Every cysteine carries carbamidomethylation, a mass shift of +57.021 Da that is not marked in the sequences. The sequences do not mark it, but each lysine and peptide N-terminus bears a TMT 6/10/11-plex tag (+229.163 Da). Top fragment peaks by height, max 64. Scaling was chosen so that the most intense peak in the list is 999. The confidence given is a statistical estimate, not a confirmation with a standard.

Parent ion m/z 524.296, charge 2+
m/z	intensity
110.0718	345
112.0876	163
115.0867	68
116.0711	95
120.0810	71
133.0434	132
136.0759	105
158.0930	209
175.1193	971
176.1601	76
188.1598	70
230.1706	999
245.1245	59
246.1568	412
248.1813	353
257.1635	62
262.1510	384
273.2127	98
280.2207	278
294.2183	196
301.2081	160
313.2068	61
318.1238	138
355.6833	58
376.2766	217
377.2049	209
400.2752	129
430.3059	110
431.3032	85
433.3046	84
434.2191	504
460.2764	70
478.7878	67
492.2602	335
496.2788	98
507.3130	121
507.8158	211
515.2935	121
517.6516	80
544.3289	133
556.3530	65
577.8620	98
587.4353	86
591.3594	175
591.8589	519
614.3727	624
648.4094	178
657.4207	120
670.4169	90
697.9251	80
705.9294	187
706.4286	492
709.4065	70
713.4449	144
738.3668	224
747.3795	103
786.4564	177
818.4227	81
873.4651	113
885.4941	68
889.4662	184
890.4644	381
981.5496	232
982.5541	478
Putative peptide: AVVDVCR
Estimated confidence: very high, 98%
Chemical formula: C41[13C]4H79N12[15N]O13S; Theoretical neutral mass: 1046.5746 Da; Share of listed intensity explained: 35%; Bonds covered: 5 of 6; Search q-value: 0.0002; Residues the ladder does not order: V3-D4
Matched peaks:
110.0718	345	unknown
112.0876	163	imm(R-NH3)
115.0867	68	unknown
116.0711	95	unknown
120.0810	71	unknown
133.0434	132	imm(C(cam))
136.0759	105	unknown
158.0930	209	y1-NH3
175.1193	971	y1
176.1601	76	unknown
188.1598	70	unknown
230.1706	999	intact tag
245.1245	59	unknown
246.1568	412	unknown
248.1813	353	unknown
257.1635	62	unknown
262.1510	384	unknown
273.2127	98	a1
280.2207	278	unknown
294.2183	196	unknown
301.2081	160	b1
313.2068	61	unknown
318.1238	138	y2-NH3
355.6833	58	unknown
376.2766	217	unknown
377.2049	209	unknown
400.2752	129	b2
430.3059	110	unknown
431.3032	85	unknown
433.3046	84	unknown
434.2191	504	y3
460.2764	70	unknown
478.7878	67	unknown
492.2602	335	unknown
496.2788	98	unknown
507.3130	121	unknown
507.8158	211	unknown
515.2935	121	precursor-H2O(2+)
517.6516	80	unknown
544.3289	133	unknown
556.3530	65	unknown
577.8620	98	unknown
587.4353	86	unknown
591.3594	175	unknown
591.8589	519	unknown
614.3727	624	b4
648.4094	178	unknown
657.4207	120	unknown
670.4169	90	unknown
697.9251	80	unknown
705.9294	187	unknown
706.4286	492	unknown
709.4065	70	unknown
713.4449	144	b5
738.3668	224	unknown
747.3795	103	y6
786.4564	177	unknown
818.4227	81	unknown
873.4651	113	b6
885.4941	68	unknown
889.4662	184	unknown
890.4644	381	unknown
981.5496	232	unknown
982.5541	478	unknown

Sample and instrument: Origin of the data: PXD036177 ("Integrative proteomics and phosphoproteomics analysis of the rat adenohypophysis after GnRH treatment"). The sample originates from Rattus norvegicus. Sample details: material: adenohypophysis; multiplexed conditions: negative control and GnRH (gonadorelin) treated. Cleaved with trypsin. For these measurements the instrument was Q Exactive HF and fragmentation was done by HCD.